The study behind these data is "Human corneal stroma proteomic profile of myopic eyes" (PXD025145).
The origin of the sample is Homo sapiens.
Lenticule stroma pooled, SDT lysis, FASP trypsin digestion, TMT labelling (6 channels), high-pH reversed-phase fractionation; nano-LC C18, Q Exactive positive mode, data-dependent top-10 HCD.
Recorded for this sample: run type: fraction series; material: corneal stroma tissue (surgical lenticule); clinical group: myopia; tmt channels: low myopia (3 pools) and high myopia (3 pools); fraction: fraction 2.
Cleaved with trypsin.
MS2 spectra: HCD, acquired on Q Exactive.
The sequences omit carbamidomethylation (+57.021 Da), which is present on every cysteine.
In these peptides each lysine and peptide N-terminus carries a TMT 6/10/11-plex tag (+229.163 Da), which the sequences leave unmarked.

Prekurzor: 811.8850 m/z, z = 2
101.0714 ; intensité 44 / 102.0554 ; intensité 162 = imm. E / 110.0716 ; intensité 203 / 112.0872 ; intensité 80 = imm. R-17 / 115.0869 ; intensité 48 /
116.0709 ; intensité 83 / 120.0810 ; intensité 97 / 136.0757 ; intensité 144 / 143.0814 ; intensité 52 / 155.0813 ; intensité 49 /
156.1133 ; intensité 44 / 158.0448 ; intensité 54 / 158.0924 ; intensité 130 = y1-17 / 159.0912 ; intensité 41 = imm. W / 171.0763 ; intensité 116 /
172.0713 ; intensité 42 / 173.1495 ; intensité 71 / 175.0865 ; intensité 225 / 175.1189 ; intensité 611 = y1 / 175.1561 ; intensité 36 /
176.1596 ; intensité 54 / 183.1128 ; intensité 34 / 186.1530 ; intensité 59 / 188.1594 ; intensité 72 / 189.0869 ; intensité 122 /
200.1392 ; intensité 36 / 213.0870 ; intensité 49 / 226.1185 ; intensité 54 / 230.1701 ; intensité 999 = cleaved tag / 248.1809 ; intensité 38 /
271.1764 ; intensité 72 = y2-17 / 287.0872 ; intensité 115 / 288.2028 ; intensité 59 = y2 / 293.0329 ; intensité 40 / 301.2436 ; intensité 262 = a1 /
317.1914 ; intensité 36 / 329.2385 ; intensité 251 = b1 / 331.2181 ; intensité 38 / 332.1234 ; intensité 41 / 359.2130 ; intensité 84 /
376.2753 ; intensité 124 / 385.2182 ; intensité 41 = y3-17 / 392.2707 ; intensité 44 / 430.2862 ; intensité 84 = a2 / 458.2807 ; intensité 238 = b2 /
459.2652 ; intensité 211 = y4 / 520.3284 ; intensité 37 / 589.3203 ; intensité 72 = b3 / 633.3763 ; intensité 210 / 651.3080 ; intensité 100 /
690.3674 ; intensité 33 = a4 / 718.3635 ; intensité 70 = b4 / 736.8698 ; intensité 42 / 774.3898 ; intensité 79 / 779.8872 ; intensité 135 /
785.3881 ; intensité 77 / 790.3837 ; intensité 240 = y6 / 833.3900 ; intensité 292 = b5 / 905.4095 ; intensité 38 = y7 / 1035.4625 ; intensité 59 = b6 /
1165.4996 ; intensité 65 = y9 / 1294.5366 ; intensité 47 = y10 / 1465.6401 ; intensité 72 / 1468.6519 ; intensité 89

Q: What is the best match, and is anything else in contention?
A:
#1 VEMEDW[+15.9949]EGNLR (99%)

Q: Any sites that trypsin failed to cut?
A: The peptide contains none.

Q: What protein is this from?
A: Angiopoietin-related protein 7 (ANGPTL7, O43827), residues 221 to 231.